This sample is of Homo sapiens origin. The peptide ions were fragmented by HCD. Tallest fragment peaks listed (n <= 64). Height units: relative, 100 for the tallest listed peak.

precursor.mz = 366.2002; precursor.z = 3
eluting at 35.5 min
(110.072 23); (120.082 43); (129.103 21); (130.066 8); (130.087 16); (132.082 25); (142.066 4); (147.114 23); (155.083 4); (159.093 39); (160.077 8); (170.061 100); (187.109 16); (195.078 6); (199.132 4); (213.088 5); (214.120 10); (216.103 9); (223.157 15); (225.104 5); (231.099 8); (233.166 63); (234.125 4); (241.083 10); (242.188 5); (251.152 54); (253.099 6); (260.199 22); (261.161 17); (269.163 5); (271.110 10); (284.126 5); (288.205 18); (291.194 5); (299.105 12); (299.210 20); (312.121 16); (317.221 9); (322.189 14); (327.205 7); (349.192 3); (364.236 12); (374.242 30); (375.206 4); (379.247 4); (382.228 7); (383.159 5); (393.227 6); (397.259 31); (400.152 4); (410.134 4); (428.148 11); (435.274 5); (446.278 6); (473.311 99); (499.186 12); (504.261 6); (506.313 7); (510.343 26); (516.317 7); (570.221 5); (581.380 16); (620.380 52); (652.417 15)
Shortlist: {"WEEAALHLK": "99%"}
PTMs: none; Chemical formula: C51H77N13O14; Calculated monoisotopic mass: 1095.5713 Da; Matched intensity: 28%; Organism: Homo sapiens; Measured neutral mass: 1095.579 Da; Residues the ladder does not order: W1-E3
Annotation:
(110.072 23) imm H; (120.082 43) unassigned; (129.103 21) y1-H2O; (130.066 8) unassigned; (130.087 16) y1-NH3; (132.082 25) unassigned; (142.066 4) unassigned; (147.114 23) y1; (155.083 4) unassigned; (159.093 39) imm W; (160.077 8) unassigned; (170.061 100) unassigned; (187.109 16) unassigned; (195.078 6) unassigned; (199.132 4) y3^2; (213.088 5) unassigned; (214.120 10) unassigned; (216.103 9) unassigned; (223.157 15) unassigned; (225.104 5) unassigned; (231.099 8) unassigned; (233.166 63) unassigned; (234.125 4) unassigned; (241.083 10) unassigned; (242.188 5) y2-H2O; (251.152 54) unassigned; (253.099 6) unassigned; (260.199 22) y2; (261.161 17) unassigned; (269.163 5) unassigned; (271.110 10) unassigned; (284.126 5) unassigned; (288.205 18) unassigned; (291.194 5) y5^2; (299.105 12) unassigned; (299.210 20) unassigned; (312.121 16) unassigned; (317.221 9) unassigned; (322.189 14) int(ALH); (327.205 7) unassigned; (349.192 3) unassigned; (364.236 12) int(LHL); (374.242 30) unassigned; (375.206 4) unassigned; (379.247 4) y3-H2O; (382.228 7) y7-H2O^2; (383.159 5) unassigned; (393.227 6) int(AALH); (397.259 31) y3; (400.152 4) unassigned; (410.134 4) unassigned; (428.148 11) unassigned; (435.274 5) int(ALHL); (446.278 6) unassigned; (473.311 99) unassigned; (499.186 12) unassigned; (504.261 6) unassigned; (506.313 7) unassigned; (510.343 26) y4; (516.317 7) unassigned; (570.221 5) unassigned; (581.380 16) y5; (620.380 52) unassigned; (652.417 15) y6